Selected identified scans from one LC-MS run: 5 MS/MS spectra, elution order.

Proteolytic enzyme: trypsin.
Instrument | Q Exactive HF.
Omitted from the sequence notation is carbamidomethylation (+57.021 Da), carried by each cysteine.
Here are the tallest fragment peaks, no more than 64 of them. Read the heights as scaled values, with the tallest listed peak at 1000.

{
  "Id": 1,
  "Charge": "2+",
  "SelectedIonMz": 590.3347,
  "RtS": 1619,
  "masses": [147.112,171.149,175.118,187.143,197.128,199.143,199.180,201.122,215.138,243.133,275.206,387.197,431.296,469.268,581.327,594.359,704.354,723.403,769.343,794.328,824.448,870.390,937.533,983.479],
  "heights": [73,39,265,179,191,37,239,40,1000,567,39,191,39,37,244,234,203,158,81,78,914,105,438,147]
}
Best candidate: ELITEYGVKK
Match probability: 0.99
PTMs: none | Calculated mass: 1178.6547 Da | Bonds covered: 7 of 9 | Neutral mass: 1178.655 Da
Annotation: 147.112 y1; 215.138 a2; 243.133 b2; 275.206 y2; 431.296 y4; 469.268 y8^2+; 581.327 p-H2O^2+; 594.359 y5; 723.403 y6; 824.448 y7; 937.533 y8

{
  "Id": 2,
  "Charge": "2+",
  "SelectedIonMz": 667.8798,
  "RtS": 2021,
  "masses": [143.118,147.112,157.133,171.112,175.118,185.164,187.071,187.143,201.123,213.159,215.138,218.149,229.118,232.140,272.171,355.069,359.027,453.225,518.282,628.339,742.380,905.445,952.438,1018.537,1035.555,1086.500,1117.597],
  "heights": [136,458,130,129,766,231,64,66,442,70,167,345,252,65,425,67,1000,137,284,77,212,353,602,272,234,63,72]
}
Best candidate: RAETVANYLVAK
Match probability: 0.90
PTMs: none | Calculated mass: 1333.7354 Da | Bonds covered: 6 of 11 | Neutral mass: 1333.745 Da
Annotation: 147.112 y1; 201.123 y2-NH3; 218.149 y2; 453.225 b8^2+; 628.339 b6; 742.380 b7; 905.445 b8; 1018.537 b9; 1117.597 b10

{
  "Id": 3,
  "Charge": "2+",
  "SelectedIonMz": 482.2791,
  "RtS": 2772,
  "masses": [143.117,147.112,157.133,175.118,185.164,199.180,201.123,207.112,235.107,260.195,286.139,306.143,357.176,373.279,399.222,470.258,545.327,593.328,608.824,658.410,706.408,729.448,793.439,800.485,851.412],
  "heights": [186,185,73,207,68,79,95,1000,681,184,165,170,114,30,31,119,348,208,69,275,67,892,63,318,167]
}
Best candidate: YAAIGDIIK
Match probability: 0.99
PTMs: none | Calculated mass: 962.5437 Da | Bonds covered: 7 of 8 | Neutral mass: 962.544 Da
Annotation: 147.112 y1; 207.112 a2; 235.107 b2; 260.195 y2; 286.139 int. IGD; 306.143 b3; 357.176 int. AIGD; 373.279 y3; 399.222 int. IGDI; 545.327 y5; 658.410 y6; 729.448 y7; 800.485 y8

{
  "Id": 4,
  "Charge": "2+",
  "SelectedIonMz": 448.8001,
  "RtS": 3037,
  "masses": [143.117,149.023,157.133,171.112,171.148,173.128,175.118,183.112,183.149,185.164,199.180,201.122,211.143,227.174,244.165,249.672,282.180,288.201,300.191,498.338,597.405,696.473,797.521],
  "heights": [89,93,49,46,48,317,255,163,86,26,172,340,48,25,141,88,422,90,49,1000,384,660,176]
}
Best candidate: VTVVPILR
Match probability: 0.90
PTMs: none | Calculated mass: 895.5855 Da | Bonds covered: 6 of 7 | Neutral mass: 895.586 Da
Annotation: 173.128 a2; 175.118 y1; 183.112 b2-H2O; 183.149 int. PI-CO; 199.180 int. IL-CO; 201.122 b2; 211.143 int. PI; 227.174 int. IL; 249.672 y4^2+; 282.180 b3-H2O; 288.201 y2; 300.191 b3; 498.338 y4; 597.405 y5; 696.473 y6; 797.521 y7

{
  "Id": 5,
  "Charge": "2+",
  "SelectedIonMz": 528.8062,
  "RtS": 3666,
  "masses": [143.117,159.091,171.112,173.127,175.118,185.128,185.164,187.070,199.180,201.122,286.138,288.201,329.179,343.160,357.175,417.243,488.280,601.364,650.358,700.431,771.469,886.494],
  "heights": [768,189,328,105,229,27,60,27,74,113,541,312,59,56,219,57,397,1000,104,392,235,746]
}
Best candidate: GIDAVLAEIR
Match probability: 0.99
PTMs: none | Calculated mass: 1055.5975 Da | Bonds covered: 8 of 9 | Neutral mass: 1055.598 Da
Annotation: 143.117 a2; 171.112 b2; 175.118 y1; 185.128 int. LA; 187.070 int. DA; 286.138 b3; 288.201 y2; 329.179 a4; 357.175 b4; 417.243 y3; 488.280 y4; 601.364 y5; 700.431 y6; 771.469 y7; 886.494 y8